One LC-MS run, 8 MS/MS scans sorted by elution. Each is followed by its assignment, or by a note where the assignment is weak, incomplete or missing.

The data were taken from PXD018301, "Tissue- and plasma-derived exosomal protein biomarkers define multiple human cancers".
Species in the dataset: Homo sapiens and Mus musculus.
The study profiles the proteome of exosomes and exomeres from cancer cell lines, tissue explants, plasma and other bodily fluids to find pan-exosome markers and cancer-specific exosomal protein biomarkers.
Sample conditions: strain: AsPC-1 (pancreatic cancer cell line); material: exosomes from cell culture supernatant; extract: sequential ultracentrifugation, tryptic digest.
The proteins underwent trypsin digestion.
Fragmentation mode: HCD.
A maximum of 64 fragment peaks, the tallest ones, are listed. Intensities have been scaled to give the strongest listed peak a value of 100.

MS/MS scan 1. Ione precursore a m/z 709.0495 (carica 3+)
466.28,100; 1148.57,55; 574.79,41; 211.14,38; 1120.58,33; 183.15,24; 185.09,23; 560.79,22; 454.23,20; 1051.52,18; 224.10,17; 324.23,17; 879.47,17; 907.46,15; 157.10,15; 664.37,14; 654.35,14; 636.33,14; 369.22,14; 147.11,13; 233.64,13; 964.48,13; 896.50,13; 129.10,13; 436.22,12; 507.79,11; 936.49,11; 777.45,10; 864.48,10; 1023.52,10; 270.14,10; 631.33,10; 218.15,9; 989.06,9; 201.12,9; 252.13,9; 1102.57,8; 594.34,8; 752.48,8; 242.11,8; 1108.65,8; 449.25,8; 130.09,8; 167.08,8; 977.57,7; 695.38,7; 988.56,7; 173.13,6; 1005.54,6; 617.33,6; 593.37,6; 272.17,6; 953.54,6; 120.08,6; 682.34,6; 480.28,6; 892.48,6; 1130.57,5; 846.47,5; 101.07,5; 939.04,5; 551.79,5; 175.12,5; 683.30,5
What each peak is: 175.12 -> y(1) +R | 272.17 -> y(2) +P | 369.22 -> y(3) +P | 466.28 -> y(4) +P | 233.64 -> y(4)²⁺ | 594.34 -> y(5) +Q | 907.46 -> y(8) +PS[Formyl]T | 454.23 -> y(8)²⁺ | 964.48 -> y(9) +G | 1051.52 -> y(10) +S | 1148.57 -> y(11) +P | 574.79 -> y(11)²⁺ | 631.33 -> y(12)²⁺ +L | 201.12 -> b(2) +LS | 654.35 -> b(7) | 864.48 -> b(9) +PI | 977.57 -> b(10) +L | 449.25 -> y(4)-NH3 | 636.33 -> b(7)-H2O | 846.47 -> b(9)-H2O | 173.13 -> a(2) | 157.10 -> internal SP-CO | 167.08 -> internal SP-H2O | 183.15 -> internal PI-CO | 185.09 -> internal SP | 211.14 -> internal PI | 224.10 -> internal PSG-H2O | 242.11 -> internal PSG | 252.13 -> internal PTA-H2O | 270.14 -> internal PTA | 324.23 -> internal PIL | 480.28 -> internal PTAPI | 593.37 -> internal PTAPIL | 101.07 -> imm(Q)
Suggested sequence: LSPSPTAPILPSGPS[Formyl]TQPPPR
Estimated probability: 0.75
Other candidates: LSPSPTAPILPS[Formyl]GPSTQPPPR [0.05]; LSPSPTAPILPSGPST[Formyl]QPPPR [0.05]
The doubt is over which residue is modified.

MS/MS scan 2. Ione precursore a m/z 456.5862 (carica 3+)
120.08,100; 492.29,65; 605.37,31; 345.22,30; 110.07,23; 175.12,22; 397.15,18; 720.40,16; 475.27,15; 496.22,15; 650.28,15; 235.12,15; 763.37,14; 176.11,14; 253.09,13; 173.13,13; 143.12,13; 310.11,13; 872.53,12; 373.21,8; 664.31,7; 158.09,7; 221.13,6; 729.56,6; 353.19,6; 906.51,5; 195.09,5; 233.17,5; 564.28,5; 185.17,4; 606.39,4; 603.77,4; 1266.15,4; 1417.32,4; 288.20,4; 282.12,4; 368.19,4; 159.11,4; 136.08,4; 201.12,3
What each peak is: 175.12 -> y(1) +R | 288.20 -> y(2) +I | 345.22 -> y(3) +G | 492.29 -> y(4) +F | 605.37 -> y(5) +I | 872.53 -> y(8) +PGL | 496.22 -> b(5) | 650.28 -> b(7) +PG | 763.37 -> b(8) +L | 158.09 -> y(1)-NH3 | 475.27 -> y(4)-NH3 | 159.11 -> a(2) | 195.09 -> internal GH | 253.09 -> internal HD | 282.12 -> internal SGH | 310.11 -> internal GHD | 397.15 -> internal SGHD | 110.07 -> imm(H) | 120.08 -> imm(F)
Suggested sequence: VSGHDPGLIFGIR
Estimated probability: 0.99
Other candidates: nothing close
Modified residues: none; Intensity explained: 73%; Stretches of unproven order: V1-D5, P6-G7

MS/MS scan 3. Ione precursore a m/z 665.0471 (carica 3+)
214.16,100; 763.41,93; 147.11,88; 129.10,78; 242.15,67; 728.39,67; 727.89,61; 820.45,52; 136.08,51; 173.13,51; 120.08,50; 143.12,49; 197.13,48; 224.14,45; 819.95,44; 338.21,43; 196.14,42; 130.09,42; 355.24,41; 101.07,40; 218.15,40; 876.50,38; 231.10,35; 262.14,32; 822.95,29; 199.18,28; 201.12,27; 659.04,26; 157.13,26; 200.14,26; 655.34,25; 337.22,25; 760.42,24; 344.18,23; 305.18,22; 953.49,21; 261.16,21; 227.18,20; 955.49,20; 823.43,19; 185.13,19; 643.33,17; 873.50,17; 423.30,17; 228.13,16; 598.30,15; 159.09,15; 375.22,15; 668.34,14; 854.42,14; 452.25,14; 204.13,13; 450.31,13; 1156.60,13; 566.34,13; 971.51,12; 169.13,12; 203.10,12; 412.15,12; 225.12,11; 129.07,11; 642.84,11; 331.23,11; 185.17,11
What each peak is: 147.11 -> y(1) +K | 218.15 -> y(2) +A | 331.23 -> y(3) +L | 1156.60 -> y(11) | 642.84 -> y(12)²⁺ +Q | 727.89 -> y(14)²⁺ +GL | 763.41 -> y(15)²⁺ +A | 819.95 -> y(16)²⁺ +L | 876.50 -> y(17)²⁺ +L | 242.15 -> b(2) +QL | 355.24 -> b(3) +L | 129.10 -> y(1)-H2O | 130.09 -> y(1)-NH3 | 200.14 -> y(2)-H2O | 201.12 -> y(2)-NH3 | 224.14 -> b(2)-H2O | 225.12 -> b(2)-NH3 | 337.22 -> b(3)-H2O | 338.21 -> b(3)-NH3 | 450.31 -> b(4)-H2O | 822.95 -> b(16)-H2O²⁺ | 823.43 -> b(16)-NH3²⁺ | 101.07 -> a(1) | 214.16 -> a(2) | 659.04 -> p-H2O³⁺ | 129.07 -> internal AG | 157.13 -> internal LA-CO | 185.13 -> internal LA | 199.18 -> internal LL-CO | 227.18 -> internal LL | 228.13 -> internal NL | 728.39 -> y(14)²⁺ iso1 | 820.45 -> y(16)²⁺ iso1
Suggested sequence: QLLLAGLQNAGRS[Formyl]PTNLAK
Estimated probability: 0.55
Other candidates: QLLLAGLQNAGRSPT[Formyl]NLAK [0.25]
The doubt is over which residue is modified.

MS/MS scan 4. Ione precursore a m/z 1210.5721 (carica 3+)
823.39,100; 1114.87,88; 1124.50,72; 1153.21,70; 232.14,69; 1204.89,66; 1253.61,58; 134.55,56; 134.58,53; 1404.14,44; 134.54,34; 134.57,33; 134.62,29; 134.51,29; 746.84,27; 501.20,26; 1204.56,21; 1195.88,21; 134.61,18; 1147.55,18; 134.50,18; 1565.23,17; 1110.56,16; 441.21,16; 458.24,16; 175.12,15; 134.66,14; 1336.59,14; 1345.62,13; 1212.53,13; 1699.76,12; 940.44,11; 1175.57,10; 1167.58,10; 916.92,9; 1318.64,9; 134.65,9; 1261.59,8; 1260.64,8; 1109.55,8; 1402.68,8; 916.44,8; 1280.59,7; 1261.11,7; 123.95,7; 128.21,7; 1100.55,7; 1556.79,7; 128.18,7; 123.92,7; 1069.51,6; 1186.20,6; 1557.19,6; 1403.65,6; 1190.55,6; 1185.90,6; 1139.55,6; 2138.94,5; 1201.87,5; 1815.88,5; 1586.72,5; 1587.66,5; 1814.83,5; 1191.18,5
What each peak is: 175.12 -> y(1) +R | 232.14 -> y(2) +G | 458.24 -> y(4) +PE | 823.39 -> y(7) +YTT | 1124.50 -> y(9) +WD | 1336.59 -> y(11) +PD | 746.84 -> y(12)²⁺ +R | 916.44 -> y(15)²⁺ +PLE | 1175.57 -> y(20)²⁺ | 1345.62 -> y(23)²⁺ +PNE | 1565.23 -> y(27)²⁺ | 501.20 -> b(5) | 940.44 -> b(9) | 1280.59 -> b(12) +PNE | 1069.51 -> b(20)²⁺ | 1147.55 -> b(21)²⁺ +R | 1253.61 -> b(23)²⁺ +PD | 1404.14 -> b(25)²⁺ +WD | 1586.72 -> b(28)²⁺ +YTT | 1699.76 -> b(30)²⁺ +PE | 441.21 -> y(4)-NH3 | 1814.83 -> y(15)-NH3 | 1204.56 -> p-H2O³⁺ | 1204.89 -> p-NH3³⁺
Suggested sequence: GN[Deamidated]DGRPTQLPNEVNSAFPLERPDWDYTTPEGR
Estimated probability: 0.85
Other candidates: nothing close
Modified residues: deamidation on N2; Intensity explained: 49%; Stretches of unproven order: G1-R5, P6-L9, P10-E12, V13-F17, P18-E20, P22-D23, W24-D25, Y26-T28, P29-E30

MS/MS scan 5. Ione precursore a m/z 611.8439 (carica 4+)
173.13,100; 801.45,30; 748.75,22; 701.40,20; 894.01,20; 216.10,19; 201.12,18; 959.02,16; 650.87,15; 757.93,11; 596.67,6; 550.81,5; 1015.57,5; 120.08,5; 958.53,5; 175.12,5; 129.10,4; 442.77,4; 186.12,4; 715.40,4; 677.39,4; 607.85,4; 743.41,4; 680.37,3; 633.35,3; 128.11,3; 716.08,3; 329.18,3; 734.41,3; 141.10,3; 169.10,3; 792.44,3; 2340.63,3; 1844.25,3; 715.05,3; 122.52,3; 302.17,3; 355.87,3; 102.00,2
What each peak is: 175.12 -> y(1) +R | 442.77 -> y(7)²⁺ | 550.81 -> y(9)²⁺ +SE | 650.87 -> y(11)²⁺ +SL | 701.40 -> y(12)²⁺ +T | 757.93 -> y(13)²⁺ +L | 801.45 -> y(14)²⁺ +S | 894.01 -> y(15)²⁺ +K[Carbamidomethyl] | 958.53 -> y(16)²⁺ +E | 748.75 -> y(19)³⁺ +TNL | 201.12 -> b(2) +SI | 302.17 -> b(3) +T | 792.44 -> y(14)-H2O²⁺ | 173.13 -> a(2) | 216.10 -> internal TN | 329.18 -> internal ITN
Suggested sequence: SITNLEK[Carbamidomethyl]SLTSLSEVVLQNRR
Estimated probability: 0.70
Other candidates: nothing close

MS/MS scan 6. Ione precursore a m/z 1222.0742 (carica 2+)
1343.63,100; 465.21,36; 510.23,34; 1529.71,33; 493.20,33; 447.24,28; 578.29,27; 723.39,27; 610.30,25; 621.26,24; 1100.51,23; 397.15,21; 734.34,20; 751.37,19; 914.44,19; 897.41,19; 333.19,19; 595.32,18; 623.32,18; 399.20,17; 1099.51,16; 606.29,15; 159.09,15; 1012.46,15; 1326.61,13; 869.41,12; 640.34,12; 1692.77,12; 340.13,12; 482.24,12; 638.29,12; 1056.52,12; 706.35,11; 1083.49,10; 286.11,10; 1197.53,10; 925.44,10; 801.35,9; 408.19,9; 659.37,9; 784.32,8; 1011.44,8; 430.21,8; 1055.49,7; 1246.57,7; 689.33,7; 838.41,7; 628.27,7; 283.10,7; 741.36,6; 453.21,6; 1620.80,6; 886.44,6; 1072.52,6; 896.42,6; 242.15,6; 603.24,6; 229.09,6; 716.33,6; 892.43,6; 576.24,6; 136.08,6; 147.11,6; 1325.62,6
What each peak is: 147.11 -> y(1) +K | 333.19 -> y(2) +W | 447.24 -> y(3) +N | 610.30 -> y(4) +Y | 723.39 -> y(5) +L | 838.41 -> y(6) +D | 925.44 -> y(7) +S | 1012.46 -> y(8) +S | 1099.51 -> y(9) +S | 1246.57 -> y(10) +F | 1343.63 -> y(11) +P | 1529.71 -> y(12) +W | 1692.77 -> y(13) +Y | 399.20 -> b(5) | 510.23 -> b(6) +Q[Ammonia-loss] | 623.32 -> b(7) +L | 751.37 -> b(8) +Q | 914.44 -> b(9) +Y | 1100.51 -> b(10) +W | 430.21 -> y(3)-NH3 | 1325.62 -> y(11)-H2O | 493.20 -> b(6)-NH3 | 606.29 -> b(7)-NH3 | 734.34 -> b(8)-NH3 | 896.42 -> b(9)-H2O | 897.41 -> b(9)-NH3 | 1083.49 -> b(10)-NH3 | 482.24 -> a(6) | 595.32 -> a(7) | 886.44 -> a(9) | 1072.52 -> a(10) | 229.09 -> internal GGN | 242.15 -> internal LQ | 283.10 -> internal NGQ[Ammonia-loss] | 286.11 -> internal GGNG | 340.13 -> internal GNGQ[Ammonia-loss] | 136.08 -> imm(Y) | 159.09 -> imm(W)
Suggested sequence: LGGNGQ[Ammonia-loss]LQYWPFSSSDLYNWK
Estimated probability: 0.65
Other candidates: LGGN[Ammonia-loss]GQLQYWPFSSSDLYNWK [0.10]
The doubt is over which residue is modified.

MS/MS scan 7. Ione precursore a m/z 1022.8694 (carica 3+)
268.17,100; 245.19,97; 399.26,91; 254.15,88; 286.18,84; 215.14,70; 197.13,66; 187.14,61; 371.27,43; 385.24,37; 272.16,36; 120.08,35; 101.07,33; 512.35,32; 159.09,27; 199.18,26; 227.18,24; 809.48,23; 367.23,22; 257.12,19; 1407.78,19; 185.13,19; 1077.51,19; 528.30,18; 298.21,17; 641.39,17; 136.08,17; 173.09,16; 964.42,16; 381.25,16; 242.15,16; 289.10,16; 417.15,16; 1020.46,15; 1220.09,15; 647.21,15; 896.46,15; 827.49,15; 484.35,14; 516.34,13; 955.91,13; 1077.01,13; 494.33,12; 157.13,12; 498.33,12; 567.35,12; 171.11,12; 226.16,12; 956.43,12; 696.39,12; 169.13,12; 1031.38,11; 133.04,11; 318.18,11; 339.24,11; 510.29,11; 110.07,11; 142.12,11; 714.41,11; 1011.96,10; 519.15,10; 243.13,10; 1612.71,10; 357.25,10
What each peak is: 245.19 -> y(2) +LL | 516.34 -> y(5) +LGT | 215.14 -> b(2) +LT | 286.18 -> b(3) +A | 399.26 -> b(4) +L | 512.35 -> b(5) +I | 641.39 -> b(6) +E | 827.49 -> b(8) +SV | 1407.78 -> b(13) | 227.18 -> y(2)-H2O | 385.24 -> y(4)-H2O | 498.33 -> y(5)-H2O | 197.13 -> b(2)-H2O | 268.17 -> b(3)-H2O | 381.25 -> b(4)-H2O | 494.33 -> b(5)-H2O | 809.48 -> b(8)-H2O | 187.14 -> a(2) | 371.27 -> a(4) | 484.35 -> a(5) | 157.13 -> internal AL-CO | 171.11 -> internal LG | 173.09 -> internal TA | 185.13 -> internal AL | 242.15 -> internal QL | 243.13 -> internal IE | 254.15 -> internal LGT-H2O | 257.12 -> internal QQ | 272.16 -> internal LGT | 289.10 -> internal C[Carbamidomethyl]Q | 298.21 -> internal ALI | 417.15 -> internal C[Carbamidomethyl]QQ | 519.15 -> internal DDC[Carbamidomethyl]Q | 101.07 -> imm(Q) | 110.07 -> imm(H) | 133.04 -> imm(C(cam)) | 159.09 -> imm(W)
Suggested sequence: LTALIESVLTTHQPTWDDC[Carbamidomethyl]QQLLGTLL
Estimated probability: 0.90
Other candidates: nothing close
Modified residues: carbamidomethylation on C19; Intensity explained: 76%; Stretches of unproven order: L1-T2, S7-V8, L9-Q13, P14-L22, L23-T25

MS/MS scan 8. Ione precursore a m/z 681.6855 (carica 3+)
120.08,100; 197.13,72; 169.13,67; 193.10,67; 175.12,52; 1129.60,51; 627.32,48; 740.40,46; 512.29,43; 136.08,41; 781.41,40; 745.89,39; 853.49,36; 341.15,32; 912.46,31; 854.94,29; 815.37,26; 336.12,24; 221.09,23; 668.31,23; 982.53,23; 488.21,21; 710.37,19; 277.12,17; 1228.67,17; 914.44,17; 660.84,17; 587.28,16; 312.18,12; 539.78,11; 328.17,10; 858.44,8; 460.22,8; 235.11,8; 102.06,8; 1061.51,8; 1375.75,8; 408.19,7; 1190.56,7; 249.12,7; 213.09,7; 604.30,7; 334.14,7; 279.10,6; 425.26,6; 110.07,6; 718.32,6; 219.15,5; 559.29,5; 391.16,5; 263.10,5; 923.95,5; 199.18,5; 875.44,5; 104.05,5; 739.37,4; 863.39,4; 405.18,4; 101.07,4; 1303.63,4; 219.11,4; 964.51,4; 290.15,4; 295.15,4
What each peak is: 175.12 -> y(1) +R | 312.18 -> y(2) +H | 425.26 -> y(3) +L | 512.29 -> y(4) +S | 627.32 -> y(5) +D | 740.40 -> y(6) +L | 853.49 -> y(7) +L | 982.53 -> y(8) +E | 1129.60 -> y(9) +F | 1228.67 -> y(10) +V | 1375.75 -> y(11) +F | 858.44 -> y(14)²⁺ +PDQ | 197.13 -> b(2) +PV | 328.17 -> b(3) +M | 668.31 -> b(6) +PDQ | 815.37 -> b(7) +F | 914.44 -> b(8) +V | 1061.51 -> b(9) +F | 1190.56 -> b(10) +E | 295.15 -> y(2)-NH3 | 169.13 -> a(2) | 213.09 -> internal PD | 249.12 -> internal FE-CO | 277.12 -> internal FE | 341.15 -> internal PDQ | 391.16 -> internal DQF | 488.21 -> internal PDQF | 587.28 -> internal PDQFV | 101.07 -> imm(Q) | 102.06 -> imm(E) | 104.05 -> imm(M) | 110.07 -> imm(H) | 120.08 -> imm(F)
Suggested sequence: PVMPDQFVFELLDSLHR
Estimated probability: 0.99
Other candidates: nothing close
Modified residues: none; Intensity explained: 64%; Stretches of unproven order: P1-V2, P4-Q6